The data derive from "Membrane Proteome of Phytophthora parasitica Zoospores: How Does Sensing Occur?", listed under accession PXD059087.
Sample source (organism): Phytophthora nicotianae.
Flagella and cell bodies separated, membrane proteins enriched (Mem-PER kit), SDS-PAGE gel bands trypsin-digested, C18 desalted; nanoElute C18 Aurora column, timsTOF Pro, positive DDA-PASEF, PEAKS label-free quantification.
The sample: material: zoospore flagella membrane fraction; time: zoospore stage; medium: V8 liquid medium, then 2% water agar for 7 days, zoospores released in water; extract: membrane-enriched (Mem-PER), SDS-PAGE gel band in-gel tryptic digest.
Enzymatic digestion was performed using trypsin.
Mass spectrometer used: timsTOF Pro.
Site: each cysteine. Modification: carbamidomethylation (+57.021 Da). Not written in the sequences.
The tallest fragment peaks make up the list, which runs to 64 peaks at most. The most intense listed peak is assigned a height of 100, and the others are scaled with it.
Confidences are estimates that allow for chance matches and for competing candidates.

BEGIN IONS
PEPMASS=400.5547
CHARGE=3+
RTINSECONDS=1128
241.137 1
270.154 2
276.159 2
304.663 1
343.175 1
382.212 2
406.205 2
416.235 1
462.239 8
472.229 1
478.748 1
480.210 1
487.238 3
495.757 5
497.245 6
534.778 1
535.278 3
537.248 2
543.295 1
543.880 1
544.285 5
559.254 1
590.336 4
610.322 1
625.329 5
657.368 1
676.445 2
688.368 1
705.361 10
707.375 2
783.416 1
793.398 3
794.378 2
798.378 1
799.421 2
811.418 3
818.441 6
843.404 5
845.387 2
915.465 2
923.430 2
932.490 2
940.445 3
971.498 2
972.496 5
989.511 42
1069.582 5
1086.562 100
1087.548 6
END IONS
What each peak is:
| m/z | ion |
|---|---|
| 276.159 | y2 |
| 462.239 | y3 |
| 590.336 | y4 |
| 705.361 | y5 |
| 818.441 | y6 |
| 932.490 | y7 |
| 989.511 | y8 |
| 1086.562 | y9 |
| 382.212 | b4 |
| 610.322 | b6 |
| 915.465 | y7-NH3 |
| 971.498 | y8-H2O |
| 972.496 | y8-NH3 |
| 534.778 | y9-H2O++ |
| 535.278 | y9-NH3++ |
| 543.295 | int. LDKW |
| 559.254 | int. DKWE |
Proposed peptide: LPGNLDKWEK
Confidence: confident
Calculated mass: 1198.6346 Da
Precursor error: +6.4 ppm
Intensity explained: 70%
Backbone bonds with an ion: 8 of 9
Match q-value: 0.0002
Neutral mass: 1198.642 Da